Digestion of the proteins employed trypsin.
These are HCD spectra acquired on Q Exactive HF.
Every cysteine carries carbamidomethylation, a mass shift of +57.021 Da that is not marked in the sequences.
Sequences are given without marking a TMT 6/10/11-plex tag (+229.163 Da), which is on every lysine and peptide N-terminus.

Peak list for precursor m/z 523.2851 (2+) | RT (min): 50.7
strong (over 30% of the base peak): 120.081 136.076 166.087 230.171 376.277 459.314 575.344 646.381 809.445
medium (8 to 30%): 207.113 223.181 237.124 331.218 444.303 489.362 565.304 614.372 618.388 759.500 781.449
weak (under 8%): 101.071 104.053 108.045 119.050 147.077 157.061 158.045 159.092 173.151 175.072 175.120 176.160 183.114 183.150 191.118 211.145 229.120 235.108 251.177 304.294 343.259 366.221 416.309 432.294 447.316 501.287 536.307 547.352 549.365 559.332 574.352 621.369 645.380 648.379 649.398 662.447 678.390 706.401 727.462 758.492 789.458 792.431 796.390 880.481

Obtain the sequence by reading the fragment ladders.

Neutral mass 1044.556 Da (precursor m/z 523.2851, 2+).

From a start of one proton (1.007), the b ions read from the N-terminal end:
b1 331.218: +330.211 = T with the terminal +229.16
b2 444.303: +113.085 = L/I
b3 575.344: +131.041 = M
b4 646.381: +71.037 = A
b5 809.445: +163.064 = Y
b6 880.481: +71.036 = A
From the last b ion to the whole peptide (MH+ - H2O): 147.07 = F

The assignment is TLMAYAF, and calculation gives its mass as 1044.552 Da. The ladders do not distinguish L from I.

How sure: 0.95
Annotation:
- 166.087: y1
- 237.124: y2
- 331.218: b1
- 444.303: b2
- 575.344: b3
- 646.381: b4
- 809.445: b5
- 880.481: b6
- 416.309: a2
- 547.352: a3
- 618.388: a4
- 781.449: a5
- 207.113: int. AY-CO
- 235.108: int. AY
- 104.053: M immonium
- 120.081: F immonium
- 136.076: Y immonium
- 230.171: cleaved tag